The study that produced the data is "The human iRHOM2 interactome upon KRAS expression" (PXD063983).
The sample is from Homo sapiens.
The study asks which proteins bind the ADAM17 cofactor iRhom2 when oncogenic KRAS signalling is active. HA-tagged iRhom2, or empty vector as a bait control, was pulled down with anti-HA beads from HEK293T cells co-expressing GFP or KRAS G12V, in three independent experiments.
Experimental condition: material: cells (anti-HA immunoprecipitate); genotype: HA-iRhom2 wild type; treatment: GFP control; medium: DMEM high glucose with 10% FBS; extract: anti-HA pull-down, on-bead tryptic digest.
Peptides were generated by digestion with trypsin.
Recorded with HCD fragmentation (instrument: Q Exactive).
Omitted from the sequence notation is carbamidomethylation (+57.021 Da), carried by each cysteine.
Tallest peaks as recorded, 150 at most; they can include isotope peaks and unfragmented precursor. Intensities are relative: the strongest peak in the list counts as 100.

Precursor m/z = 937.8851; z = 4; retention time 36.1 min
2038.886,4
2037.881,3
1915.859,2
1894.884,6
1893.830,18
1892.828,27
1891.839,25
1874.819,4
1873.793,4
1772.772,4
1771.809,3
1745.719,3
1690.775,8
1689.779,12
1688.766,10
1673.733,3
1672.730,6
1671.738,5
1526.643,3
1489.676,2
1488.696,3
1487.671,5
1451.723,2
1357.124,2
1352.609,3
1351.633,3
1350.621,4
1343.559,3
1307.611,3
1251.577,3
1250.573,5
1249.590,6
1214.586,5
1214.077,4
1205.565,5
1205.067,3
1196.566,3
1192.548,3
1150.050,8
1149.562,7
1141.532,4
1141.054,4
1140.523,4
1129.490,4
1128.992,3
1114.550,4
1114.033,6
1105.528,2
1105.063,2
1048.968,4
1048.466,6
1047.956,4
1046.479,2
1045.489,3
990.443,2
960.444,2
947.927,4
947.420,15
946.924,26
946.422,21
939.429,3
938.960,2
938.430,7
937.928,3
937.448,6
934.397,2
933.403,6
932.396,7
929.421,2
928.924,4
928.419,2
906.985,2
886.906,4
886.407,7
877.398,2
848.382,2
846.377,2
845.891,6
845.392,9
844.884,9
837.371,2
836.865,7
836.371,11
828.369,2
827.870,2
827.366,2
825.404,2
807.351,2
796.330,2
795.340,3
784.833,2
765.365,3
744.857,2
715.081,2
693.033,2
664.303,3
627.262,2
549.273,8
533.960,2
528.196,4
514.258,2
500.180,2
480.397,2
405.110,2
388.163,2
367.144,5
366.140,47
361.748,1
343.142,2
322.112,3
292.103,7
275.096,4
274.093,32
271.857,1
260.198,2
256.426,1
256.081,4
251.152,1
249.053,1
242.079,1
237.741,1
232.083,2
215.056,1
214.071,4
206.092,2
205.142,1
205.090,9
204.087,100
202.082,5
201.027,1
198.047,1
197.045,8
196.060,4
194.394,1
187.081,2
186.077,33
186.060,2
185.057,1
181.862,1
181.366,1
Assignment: SNHTGFLHMDCEIK carrying about 2060 Da of N-glycan of unsettled composition (high, 90%)
Observed mass: 3747.511 Da
Labelled peaks: 204.087 HexNAc | 366.140 HexHexNAc | 186.077 HexNAc-H2O | 274.093 NeuAc-H2O | 1892.828 Y1 isotope | 946.924 Y1^2+ isotope | 1891.839 Y1 | 946.422 Y1^2+ | 1893.830 Y1 2nd isotope | 947.420 Y1^2+ 2nd isotope | 1689.779 Y0 isotope | 1688.766 Y0 | 844.884 Y0^2+ | 845.392 Y0^2+ isotope | 205.090 HexNAc isotope | 549.273 y4 | 1690.775 Y0 2nd isotope | 932.396 y7 | 292.103 NeuAc | 1048.466 Y2^2+ isotope | 845.891 Y0^2+ 2nd isotope | 1249.590 y10 | 933.403 y7 isotope | 367.144 HexHexNAc isotope | 202.082 b2 | 1487.671 y12 | 1047.956 Y2^2+ | 1129.490 Y3^2+ isotope | 275.096 NeuAc-H2O isotope | 1350.621 y11 | 947.927 Y1^2+ 3rd isotope | 2038.886 Y1+Fuc isotope | 528.196 Hex2HexNAc | 1048.968 Y2^2+ 2nd isotope | 1045.489 y8 | 1351.633 y11 isotope | 795.340 y6 | 1128.992 Y3^2+ | 664.303 y5 | 322.112 b3-NH3 | 2037.881 Y1+Fuc | 1192.548 y9 | 187.081 HexNAc-H2O isotope | 877.398 b8-NH3 | 206.092 HexNAc 2nd isotope | 627.262 b6-NH3 | 405.110 int. DCE | 260.198 y2 | 251.152 int. LH | 185.057 b2-NH3